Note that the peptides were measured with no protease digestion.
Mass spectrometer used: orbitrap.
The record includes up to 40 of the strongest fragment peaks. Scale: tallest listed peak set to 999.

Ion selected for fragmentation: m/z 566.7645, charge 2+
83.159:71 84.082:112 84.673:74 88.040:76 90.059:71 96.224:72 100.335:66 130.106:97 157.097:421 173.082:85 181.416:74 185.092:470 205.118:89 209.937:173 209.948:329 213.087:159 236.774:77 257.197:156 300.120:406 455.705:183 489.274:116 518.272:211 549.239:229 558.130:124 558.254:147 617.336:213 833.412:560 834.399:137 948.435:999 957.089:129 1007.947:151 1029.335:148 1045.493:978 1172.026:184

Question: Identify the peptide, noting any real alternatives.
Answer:
  SPDSEQRQSV (0.99)

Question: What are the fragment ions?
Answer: 205.118 is y2, 489.274 is y4, 617.336 is y5, 833.412 is y7, 948.435 is y8, 1045.493 is y9, 185.092 is b2, 300.120 is b3, 455.705 is b8-H2O(2+), 157.097 is a2, 558.254 is precursor-NH3(2+), 213.087 is int(PD), 88.040 is immonium D

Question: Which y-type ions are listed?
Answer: y2, y4, y5, y7, y8 and y9.

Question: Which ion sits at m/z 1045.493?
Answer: m/z 1045.493 is identified as y9, representing the last 9 residues (PDSEQRQSV), charge 1+.

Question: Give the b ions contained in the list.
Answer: b2 and b3.